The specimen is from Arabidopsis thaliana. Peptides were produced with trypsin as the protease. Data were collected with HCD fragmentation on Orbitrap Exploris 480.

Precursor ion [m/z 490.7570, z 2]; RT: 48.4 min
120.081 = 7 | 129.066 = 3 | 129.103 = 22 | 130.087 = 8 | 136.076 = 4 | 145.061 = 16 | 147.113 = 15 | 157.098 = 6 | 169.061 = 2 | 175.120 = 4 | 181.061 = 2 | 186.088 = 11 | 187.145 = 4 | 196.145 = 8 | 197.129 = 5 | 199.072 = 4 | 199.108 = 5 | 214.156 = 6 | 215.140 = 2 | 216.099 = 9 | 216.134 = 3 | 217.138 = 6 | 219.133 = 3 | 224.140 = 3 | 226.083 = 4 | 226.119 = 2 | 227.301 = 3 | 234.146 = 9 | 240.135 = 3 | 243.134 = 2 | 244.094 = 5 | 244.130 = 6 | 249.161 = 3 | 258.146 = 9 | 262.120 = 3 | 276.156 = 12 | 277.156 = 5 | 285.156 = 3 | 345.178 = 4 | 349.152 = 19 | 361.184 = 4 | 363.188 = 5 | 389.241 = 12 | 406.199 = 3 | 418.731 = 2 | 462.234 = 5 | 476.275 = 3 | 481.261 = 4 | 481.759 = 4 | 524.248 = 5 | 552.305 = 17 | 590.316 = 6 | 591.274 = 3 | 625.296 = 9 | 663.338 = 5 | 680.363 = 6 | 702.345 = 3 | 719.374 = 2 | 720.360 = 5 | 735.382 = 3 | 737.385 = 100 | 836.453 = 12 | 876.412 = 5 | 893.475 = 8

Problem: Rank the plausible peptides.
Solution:
#1 SGVGQYLEK (confidence 0.99)

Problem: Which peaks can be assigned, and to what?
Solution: y1-H2O (129.103), y1-NH3 (130.087), imm(Y) (136.076), b2 (145.061), y1 (147.113), internal-GV (157.098), internal-GQ (186.088), internal-LE-CO (215.140), a3 (216.134), b3-H2O (226.119), internal-LE (243.134), b3 (244.130), internal-YL-CO (249.161), y2-H2O (258.146), y2 (276.156), internal-YL (277.156), internal-VGQ (285.156), internal-GQY (349.152), y3 (389.241), internal-YLE (406.199), y7²⁺ (418.731), internal-GQYL (462.234), y4 (552.305), y5-NH3 (663.338), y5 (680.363), y6-H2O (719.374), y6-NH3 (720.360), y6 (737.385), y7 (836.453), y8 (893.475)

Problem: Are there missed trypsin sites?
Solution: No missed cleavages.

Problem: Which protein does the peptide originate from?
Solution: Nodulin-related protein 1 (NRP1, Q9ZQ80), residues 116 to 124; it is shared, with other genes numbering 3.